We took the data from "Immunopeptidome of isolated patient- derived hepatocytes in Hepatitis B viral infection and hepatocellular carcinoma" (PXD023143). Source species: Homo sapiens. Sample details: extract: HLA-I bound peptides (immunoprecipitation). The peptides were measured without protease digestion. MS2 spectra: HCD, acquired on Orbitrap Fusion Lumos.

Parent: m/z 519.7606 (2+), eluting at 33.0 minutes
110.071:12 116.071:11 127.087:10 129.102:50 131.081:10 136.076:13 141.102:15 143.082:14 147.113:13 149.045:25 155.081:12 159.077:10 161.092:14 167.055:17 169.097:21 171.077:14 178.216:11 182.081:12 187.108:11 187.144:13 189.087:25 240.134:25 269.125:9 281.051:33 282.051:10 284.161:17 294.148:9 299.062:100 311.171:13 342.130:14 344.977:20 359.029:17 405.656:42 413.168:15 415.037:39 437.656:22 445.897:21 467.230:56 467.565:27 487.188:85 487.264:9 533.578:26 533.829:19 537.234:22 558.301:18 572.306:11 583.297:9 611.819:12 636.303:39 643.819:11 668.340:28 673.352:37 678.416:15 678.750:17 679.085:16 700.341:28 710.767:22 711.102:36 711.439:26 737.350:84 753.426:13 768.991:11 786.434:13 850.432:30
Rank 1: STITVDQM[Oxidation]K
ID confidence: firm
Next best: -
Modifications: oxidation on M8; Theoretical neutral mass: 1037.5063 Da; Precursor error: +0.3 ppm; Matched intensity: 26%; Bond coverage: 6 of 8; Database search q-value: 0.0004; Species: Homo sapiens; Measured neutral mass: 1037.507 Da
Matched peaks:
y6	737.350
y1-H2O	129.102
y5	636.303
y6-CH4SO	673.352
y7	850.432
b2	189.087
y4	537.234
b3-H2O	284.161
b2-H2O	171.077
a2	161.092
y1	147.113
y7-CH4SO	786.434
y5-CH4SO	572.306
y2	294.148